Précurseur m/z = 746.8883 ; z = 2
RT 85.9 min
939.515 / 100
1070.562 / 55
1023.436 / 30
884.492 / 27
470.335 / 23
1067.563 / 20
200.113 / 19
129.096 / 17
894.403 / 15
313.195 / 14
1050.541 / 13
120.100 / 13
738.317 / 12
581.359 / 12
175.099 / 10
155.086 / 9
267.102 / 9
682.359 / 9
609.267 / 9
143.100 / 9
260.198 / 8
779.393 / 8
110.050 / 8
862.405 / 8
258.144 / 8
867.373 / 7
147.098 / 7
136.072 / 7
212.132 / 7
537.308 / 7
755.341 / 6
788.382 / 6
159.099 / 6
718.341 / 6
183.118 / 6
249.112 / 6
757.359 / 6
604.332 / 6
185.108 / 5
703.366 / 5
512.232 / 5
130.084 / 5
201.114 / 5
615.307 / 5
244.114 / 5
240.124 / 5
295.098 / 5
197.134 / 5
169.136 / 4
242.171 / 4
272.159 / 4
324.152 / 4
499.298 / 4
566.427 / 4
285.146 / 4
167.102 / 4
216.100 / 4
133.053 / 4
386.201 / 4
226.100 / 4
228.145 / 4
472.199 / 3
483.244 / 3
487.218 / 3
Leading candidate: no confident match
Neutral mass: 1491.762 Da

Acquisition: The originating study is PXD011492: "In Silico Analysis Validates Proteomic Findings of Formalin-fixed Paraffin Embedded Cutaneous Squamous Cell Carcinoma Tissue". Source organism: Homo sapiens. Sample details: material: skin tissue, formalin-fixed paraffin-embedded, laser-capture microdissected; clinical group: cutaneous squamous cell carcinoma tumor. Digestion enzyme: trypsin. Instrument of acquisition: LTQ Orbitrap.